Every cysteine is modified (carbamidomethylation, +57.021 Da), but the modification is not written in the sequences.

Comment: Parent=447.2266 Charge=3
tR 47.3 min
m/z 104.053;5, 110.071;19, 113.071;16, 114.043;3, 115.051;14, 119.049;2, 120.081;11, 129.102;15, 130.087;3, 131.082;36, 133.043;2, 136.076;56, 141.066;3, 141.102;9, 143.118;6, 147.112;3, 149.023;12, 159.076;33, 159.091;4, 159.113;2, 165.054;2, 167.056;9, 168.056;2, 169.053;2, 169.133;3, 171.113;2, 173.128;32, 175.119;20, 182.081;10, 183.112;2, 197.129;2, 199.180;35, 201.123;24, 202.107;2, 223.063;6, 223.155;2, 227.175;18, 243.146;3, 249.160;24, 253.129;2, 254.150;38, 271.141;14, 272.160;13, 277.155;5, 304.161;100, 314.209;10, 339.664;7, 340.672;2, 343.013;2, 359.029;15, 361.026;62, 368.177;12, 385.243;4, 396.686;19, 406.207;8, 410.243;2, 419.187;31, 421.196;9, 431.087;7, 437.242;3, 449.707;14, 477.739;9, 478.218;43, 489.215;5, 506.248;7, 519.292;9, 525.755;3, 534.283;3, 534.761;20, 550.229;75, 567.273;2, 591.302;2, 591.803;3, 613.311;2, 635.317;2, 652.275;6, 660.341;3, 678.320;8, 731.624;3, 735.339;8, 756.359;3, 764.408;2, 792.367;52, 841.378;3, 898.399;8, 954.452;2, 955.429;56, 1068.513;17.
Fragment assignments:
175.119	y1 +R
304.161	y2 +E
419.187	y3 +D
550.229	y4 +M
792.367	y5 +K(gg)
396.686	y5++
955.429	y6 +Y
478.218	y6++
1068.513	y7 +L
534.761	y7++
591.302	y8++ +L
159.076	b2 +AS
272.160	b3 +L
385.243	b4 +L
525.755	y7-H2O++
141.066	b2-H2O
254.150	b3-H2O
131.082	a2
173.128	internal SL-CO
183.112	internal SL-H2O
199.180	internal LL-CO
201.123	internal SL
227.175	internal LL
249.160	internal LY-CO
277.155	internal LY
314.209	internal SLL
406.207	internal YK(gg)
489.215	internal K(gg)MD
519.292	internal LYK(gg)
652.275	internal YK(gg)MD
104.053	immonium M
136.076	immonium Y
591.803	y8++ isotope
ID: ASLLYK(gg)MDER - 99%
Modifications: a diglycine remnant of ubiquitin on K6
Elemental formula: C57H94N16O19S
Explained intensity: 68%
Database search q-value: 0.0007
Source protein: E3 ubiquitin-protein ligase RNF213 (Rnf213, E9Q555)
Protein's organism: Mus musculus

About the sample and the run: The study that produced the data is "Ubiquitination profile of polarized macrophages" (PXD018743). This one is from Mus musculus. Recorded for this sample: material: macrophages; treatment: interleukin-4; extract: K-ε-GG ubiquitin remnant peptide enrichment. Peptides were produced with trypsin as the protease. These are HCD spectra acquired on Q Exactive.